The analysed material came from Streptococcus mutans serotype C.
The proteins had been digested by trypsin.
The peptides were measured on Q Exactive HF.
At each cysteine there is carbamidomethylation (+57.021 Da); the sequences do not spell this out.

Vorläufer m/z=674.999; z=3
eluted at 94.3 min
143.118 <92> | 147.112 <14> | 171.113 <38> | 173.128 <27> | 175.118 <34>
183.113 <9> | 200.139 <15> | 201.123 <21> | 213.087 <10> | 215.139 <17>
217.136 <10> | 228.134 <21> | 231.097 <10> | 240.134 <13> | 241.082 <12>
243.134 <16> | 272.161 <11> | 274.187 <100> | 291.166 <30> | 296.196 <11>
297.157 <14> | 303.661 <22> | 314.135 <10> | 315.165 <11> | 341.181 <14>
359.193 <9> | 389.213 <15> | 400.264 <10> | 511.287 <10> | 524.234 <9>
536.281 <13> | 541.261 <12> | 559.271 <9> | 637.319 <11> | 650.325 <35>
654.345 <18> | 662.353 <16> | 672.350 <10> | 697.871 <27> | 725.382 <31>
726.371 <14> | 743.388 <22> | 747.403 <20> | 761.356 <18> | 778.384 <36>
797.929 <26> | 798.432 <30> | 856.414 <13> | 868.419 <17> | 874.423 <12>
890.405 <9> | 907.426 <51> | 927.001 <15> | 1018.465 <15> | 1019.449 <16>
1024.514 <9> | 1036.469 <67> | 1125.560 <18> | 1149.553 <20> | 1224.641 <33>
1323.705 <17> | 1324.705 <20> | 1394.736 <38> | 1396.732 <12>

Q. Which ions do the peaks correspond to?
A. 175.118 = y1; 274.187 = y2; 389.213 = y3; 536.281 = y4; 650.325 = y5; 778.384 = y6; 907.426 = y7; 1036.469 = y8; 1149.553 = y9; 228.134 = b2; 559.271 = b5; 672.350 = b6; 743.388 = b7; 874.423 = b8; 761.356 = y6-NH3; 890.405 = y7-NH3; 1018.465 = y8-H2O; 1019.449 = y8-NH3; 541.261 = b5-H2O; 654.345 = b6-H2O; 725.382 = b7-H2O; 726.371 = b7-NH3; 856.414 = b8-H2O; 200.139 = a2; 173.128 = VT-CO internal; 183.113 = VT-H2O internal; 201.123 = VT internal; 213.087 = TE-H2O internal; 215.139 = TI internal; 231.097 = TE internal; 243.134 = IE internal

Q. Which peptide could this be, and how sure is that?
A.
* QVTETIAMIEEQNFDVR | secure
Likely co-fragmented peptide: GLGSLTVAVVTRPFGFEGSK (3+), giving 147.112 = y1; 171.113 = b2; 291.166 = y3; 315.165 = b4; 868.419 = y8; 1024.514 = y9; 1125.560 = y10; 1224.641 = y11; 1323.705 = y12; 1394.736 = y13